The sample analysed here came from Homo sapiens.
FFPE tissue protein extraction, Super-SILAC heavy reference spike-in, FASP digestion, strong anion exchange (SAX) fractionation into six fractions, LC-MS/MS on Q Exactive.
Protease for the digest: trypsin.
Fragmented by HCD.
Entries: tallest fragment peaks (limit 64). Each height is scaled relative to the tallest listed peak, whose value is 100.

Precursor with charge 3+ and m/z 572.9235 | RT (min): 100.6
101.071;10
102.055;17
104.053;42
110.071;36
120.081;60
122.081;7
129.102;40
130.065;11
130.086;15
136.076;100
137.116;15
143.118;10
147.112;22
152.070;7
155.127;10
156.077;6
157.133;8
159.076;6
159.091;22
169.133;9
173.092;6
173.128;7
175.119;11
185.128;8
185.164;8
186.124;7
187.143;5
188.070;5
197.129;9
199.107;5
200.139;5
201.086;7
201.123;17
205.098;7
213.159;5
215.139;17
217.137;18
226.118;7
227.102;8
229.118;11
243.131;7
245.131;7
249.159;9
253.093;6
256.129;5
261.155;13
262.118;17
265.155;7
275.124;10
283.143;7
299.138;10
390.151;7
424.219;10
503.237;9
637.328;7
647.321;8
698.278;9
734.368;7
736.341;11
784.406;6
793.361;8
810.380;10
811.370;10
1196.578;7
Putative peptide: MN(deam)HHPEWFNVYNK - confident, 98%
Matched intensity: 55%
Bonds covered: 7 of 12
Species: Homo sapiens
Neutral mass: 1715.749 Da
Ion assignments: {"102.055": "E immonium", "104.053": "M immonium", "110.071": "H immonium", "120.081": "F immonium", "129.102": "y(1)-18", "130.086": "y(1)-17", "136.076": "Y immonium", "147.112": "y(1)", "159.091": "W immonium", "199.107": "int PE-28", "227.102": "int PE", "253.093": "int N(deam)H", "261.155": "y(2)", "262.118": "int FN", "275.124": "int HH", "390.151": "int N(deam)HH", "424.219": "y(3)", "637.328": "y(5)", "784.406": "y(6)", "793.361": "y(12)^2+", "1196.578": "y(9)"}